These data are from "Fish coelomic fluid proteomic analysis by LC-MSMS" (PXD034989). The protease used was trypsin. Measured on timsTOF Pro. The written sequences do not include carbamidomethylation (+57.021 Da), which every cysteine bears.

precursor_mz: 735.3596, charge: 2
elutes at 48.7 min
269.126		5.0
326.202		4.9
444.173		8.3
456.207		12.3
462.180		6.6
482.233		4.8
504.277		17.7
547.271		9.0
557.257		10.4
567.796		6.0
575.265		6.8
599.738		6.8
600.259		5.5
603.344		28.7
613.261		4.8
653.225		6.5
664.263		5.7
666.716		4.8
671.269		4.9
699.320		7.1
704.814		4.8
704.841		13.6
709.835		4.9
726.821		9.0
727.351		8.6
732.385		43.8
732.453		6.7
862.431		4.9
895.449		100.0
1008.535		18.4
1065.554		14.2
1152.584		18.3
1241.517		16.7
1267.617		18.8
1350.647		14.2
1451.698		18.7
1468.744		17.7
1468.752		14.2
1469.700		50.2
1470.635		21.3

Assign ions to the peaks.
504.28 [y4+], 603.34 [y5+ +V], 732.39 [y6+ +E], 895.45 [y7+ +Y], 1008.54 [y8+ +L], 1065.55 [y9+ +G], 1152.58 [y10+ +S], 1267.62 [y11+ +D], 462.18 [b5+], 575.27 [b6+ +L], 567.80 [y10-H2O++], 1350.65 [y12-H2O+], 444.17 [b5-H2O+], 557.26 [b6-H2O+], 547.27 [a6+], 1469.70 [p+]

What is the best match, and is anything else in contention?
* TTDSGLYEVEISR, probability 0.99